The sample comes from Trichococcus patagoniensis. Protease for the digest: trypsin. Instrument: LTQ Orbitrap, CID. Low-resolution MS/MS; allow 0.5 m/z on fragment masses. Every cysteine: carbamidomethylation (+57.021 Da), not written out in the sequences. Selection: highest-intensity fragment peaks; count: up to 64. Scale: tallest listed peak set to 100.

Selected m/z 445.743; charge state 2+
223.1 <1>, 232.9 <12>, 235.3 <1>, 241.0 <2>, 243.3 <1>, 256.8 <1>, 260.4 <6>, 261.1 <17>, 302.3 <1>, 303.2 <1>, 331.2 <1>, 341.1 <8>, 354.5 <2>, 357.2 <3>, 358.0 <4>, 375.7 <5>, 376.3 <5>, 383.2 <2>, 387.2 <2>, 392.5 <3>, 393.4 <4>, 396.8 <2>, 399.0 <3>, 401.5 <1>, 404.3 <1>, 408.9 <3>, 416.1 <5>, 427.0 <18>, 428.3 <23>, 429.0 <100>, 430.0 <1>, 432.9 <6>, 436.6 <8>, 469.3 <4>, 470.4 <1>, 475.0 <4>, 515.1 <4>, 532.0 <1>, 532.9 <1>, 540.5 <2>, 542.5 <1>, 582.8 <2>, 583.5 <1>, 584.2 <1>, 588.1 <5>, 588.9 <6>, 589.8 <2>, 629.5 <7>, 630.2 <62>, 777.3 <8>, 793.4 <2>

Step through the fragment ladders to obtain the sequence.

The precursor sits at m/z 445.743 with charge 2+, so the neutral mass is 889.471 Da.

Reading the y ions from the C-terminus, with water plus a proton (19.018) as the start:
y ion 416.1: +397.1 = a gap, left open
y ion 515.1: +99.0 = V
y ion 630.2: +115.1 = D
y ion 777.3: +147.1 = F
Last y ion to whole peptide (MH+): 113.2 = L/I

Stepping through the b ions from the N-terminus, beginning from a proton (1.007):
b2 261.1: +260.1 = a gap consistent with E + M, or F + L/I, or L/I + M(+15.99), or P + Y
b4 475.0: +213.9 = a gap consistent with D + V, or L/I + T
b5 588.1: +113.1 = L/I
Delta mass, final b ion to full peptide (MH+ minus water): 284.4 = a gap consistent with F + H, or H + M(+15.99), or K/Q + R

From these steps alone: LFDVL[284.4]. Each L may be isoleucine.

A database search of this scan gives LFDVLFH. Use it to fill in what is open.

284.4: FH, 284.127 by calculation
The whole peptide comes to 889.470 Da, against 889.471 measured.

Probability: 99%
Fragment ions:
a2	232.9
b2	261.1
b3-H2O	358.0
y3	416.1
precursor-H2O 2+	436.6
b4	475.0
y4	515.1
b5	588.1
y5	630.2
y6	777.3